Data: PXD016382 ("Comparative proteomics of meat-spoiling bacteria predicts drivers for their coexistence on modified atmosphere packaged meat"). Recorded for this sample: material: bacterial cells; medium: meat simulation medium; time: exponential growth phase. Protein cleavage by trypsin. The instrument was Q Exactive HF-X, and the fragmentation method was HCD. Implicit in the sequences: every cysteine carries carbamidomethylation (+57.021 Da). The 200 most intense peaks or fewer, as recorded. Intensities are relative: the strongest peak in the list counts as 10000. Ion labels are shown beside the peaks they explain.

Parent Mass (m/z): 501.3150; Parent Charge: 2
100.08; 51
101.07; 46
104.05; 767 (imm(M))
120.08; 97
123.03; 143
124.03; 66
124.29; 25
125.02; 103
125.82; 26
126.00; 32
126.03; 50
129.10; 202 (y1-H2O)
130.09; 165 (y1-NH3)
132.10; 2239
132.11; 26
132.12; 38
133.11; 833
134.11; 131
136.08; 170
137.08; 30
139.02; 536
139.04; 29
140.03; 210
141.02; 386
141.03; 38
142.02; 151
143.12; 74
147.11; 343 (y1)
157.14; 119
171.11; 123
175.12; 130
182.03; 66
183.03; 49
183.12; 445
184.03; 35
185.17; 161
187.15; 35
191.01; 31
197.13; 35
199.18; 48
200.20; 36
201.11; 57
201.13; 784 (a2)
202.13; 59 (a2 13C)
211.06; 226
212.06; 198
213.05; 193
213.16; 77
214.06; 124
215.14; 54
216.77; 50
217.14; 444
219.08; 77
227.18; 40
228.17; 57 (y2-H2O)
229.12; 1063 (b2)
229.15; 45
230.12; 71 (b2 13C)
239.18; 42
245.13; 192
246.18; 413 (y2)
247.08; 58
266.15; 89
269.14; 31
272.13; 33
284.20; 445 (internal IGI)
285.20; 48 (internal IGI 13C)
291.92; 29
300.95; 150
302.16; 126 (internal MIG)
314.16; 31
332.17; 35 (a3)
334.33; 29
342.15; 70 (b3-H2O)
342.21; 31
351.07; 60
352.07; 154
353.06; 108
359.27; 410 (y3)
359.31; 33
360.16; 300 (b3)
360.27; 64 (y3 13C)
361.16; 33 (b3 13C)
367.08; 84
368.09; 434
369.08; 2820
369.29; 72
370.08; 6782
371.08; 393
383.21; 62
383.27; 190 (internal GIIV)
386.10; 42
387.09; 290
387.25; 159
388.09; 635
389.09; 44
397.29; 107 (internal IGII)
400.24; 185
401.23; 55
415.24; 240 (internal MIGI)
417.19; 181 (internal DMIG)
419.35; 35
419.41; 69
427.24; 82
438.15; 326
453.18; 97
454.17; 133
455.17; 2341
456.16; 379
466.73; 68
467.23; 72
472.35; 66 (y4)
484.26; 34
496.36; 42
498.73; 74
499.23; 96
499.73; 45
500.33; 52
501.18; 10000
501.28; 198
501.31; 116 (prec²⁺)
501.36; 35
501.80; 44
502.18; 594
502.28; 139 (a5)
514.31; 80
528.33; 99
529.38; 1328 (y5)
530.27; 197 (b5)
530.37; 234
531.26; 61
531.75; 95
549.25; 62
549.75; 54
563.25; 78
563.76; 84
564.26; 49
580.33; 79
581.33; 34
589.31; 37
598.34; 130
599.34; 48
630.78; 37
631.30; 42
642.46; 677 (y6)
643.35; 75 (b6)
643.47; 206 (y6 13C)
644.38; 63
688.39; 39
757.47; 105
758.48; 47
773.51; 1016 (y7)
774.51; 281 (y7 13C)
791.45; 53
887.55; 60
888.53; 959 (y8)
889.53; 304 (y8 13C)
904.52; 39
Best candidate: LDMIGIIVK - secure
Modified residues: none
Formula: C46H84N10O12S
Monoisotopic mass: 1000.5991 Da
Error: +16.3 ppm
Bonds covered: 8 of 8
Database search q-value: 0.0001
Protein: VOC family protein (RAK27_09415, A0AAW9K6J8)
Protein positions: 3-11
Protein's organism: Carnobacterium maltaromaticum
Precursor neutral mass: 1000.615 Da